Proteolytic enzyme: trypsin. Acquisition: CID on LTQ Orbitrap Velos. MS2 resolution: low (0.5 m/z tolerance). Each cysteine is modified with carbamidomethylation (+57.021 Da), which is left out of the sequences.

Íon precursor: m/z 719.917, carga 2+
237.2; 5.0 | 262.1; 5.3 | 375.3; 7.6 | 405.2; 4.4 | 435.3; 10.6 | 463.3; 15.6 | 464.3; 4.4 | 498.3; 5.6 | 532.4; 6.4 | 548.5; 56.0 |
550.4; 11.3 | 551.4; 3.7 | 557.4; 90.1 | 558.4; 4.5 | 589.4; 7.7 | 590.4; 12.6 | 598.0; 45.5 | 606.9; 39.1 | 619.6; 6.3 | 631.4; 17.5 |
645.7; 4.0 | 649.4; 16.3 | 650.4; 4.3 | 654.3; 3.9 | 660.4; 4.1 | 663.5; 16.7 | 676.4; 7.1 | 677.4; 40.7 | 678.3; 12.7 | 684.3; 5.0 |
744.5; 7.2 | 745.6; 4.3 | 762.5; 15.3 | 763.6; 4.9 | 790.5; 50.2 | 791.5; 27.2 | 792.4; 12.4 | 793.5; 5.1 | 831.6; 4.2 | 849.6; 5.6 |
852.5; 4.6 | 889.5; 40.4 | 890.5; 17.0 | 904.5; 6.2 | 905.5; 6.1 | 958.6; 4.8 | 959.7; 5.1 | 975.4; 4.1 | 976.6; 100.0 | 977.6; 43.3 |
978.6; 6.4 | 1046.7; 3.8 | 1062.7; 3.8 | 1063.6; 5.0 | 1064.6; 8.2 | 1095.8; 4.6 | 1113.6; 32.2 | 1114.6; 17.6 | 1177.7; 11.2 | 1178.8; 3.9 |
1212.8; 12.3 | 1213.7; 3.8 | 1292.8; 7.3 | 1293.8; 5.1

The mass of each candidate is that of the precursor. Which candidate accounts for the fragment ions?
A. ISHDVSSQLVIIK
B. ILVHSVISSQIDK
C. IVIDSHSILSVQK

The peptide is ILVHSVISSQIDK (B). For the b and y ions, the match counts are 5 for A, 22 for B and 5 for C.

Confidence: near certain
Matched peaks: 976.6: y9, 557.4: y10(2+), 548.5: y10-18(2+), 790.5: y7, 598.0: y11-18(2+), 977.6: y9+i, 677.4: y6, 889.5: y8, 606.9: y11(2+), 1113.6: y10, 791.5: y7+i, 1114.6: y10+i, 631.4: b6-18, 890.5: y8+i, 663.5: y12(2+), 649.4: b6, 463.3: b4, 762.5: b7, 678.3: y6+i, 590.4: y5, 1212.8: y11, 550.4: b5, 1177.7: b11, 435.3: a4, 1064.6: b10, 375.3: y3, 1292.8: b12, 744.5: b7-18, 532.4: b5-18, 849.6: b8, 262.1: y2, 1293.8: b12+i, 763.6: b7+i, 958.6: y9-18, 464.3: b4+i, 745.6: b7-18+i, 650.4: b6+i, 831.6: b8-18, 660.4: y6-17, 1178.8: b11+i, 1046.7: b10-18, 1213.7: y11+i, 551.4: b5+i